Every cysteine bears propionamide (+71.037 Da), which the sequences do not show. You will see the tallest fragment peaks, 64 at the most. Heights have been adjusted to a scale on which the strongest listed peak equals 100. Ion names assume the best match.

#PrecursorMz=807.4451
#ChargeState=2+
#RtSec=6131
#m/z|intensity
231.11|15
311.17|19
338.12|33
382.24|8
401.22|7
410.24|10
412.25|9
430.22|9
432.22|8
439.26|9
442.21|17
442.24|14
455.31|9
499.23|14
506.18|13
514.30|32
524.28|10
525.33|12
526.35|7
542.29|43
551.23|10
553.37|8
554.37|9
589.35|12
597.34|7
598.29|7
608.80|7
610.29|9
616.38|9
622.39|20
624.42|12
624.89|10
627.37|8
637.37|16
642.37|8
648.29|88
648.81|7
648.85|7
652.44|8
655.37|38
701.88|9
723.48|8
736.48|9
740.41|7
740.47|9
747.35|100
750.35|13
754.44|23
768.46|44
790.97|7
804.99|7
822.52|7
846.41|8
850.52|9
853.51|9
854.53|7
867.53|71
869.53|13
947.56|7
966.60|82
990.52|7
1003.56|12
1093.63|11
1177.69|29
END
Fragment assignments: y7 at 747.35, y6 at 648.29, b11 at 966.60, b10 at 867.53, b9 at 768.46, b7 at 542.29, b8 at 655.37, y3 at 338.12, b13 at 1177.69, internal-VPN at 311.17, internal-PNVM at 442.21, b8-H2O at 637.37, internal-VM at 231.11, internal-PNVMG at 499.23, y5 at 551.23, b7-H2O at 524.28, internal-VVPN at 410.24, a9 at 740.47
ID: SGVAGGILLVVPNVMGM [99%]
PTMs: none
Formula: C71H124N18O20S2
Backbone bonds with an ion: 8 of 16
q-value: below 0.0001
Protein match: Glutaminase kidney isoform, mitochondrial (GLS, O94925)
Protein positions: 482-498
Precursor neutral mass: 1612.876 Da

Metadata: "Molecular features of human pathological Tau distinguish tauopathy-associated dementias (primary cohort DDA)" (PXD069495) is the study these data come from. Species: Homo sapiens. Experimental condition: material: cerebral cortex; clinical group: chronic traumatic encephalopathy; extract: sarkosyl-insoluble fraction. The peptides result from digestion with trypsin. MS/MS acquired on timsTOF Pro.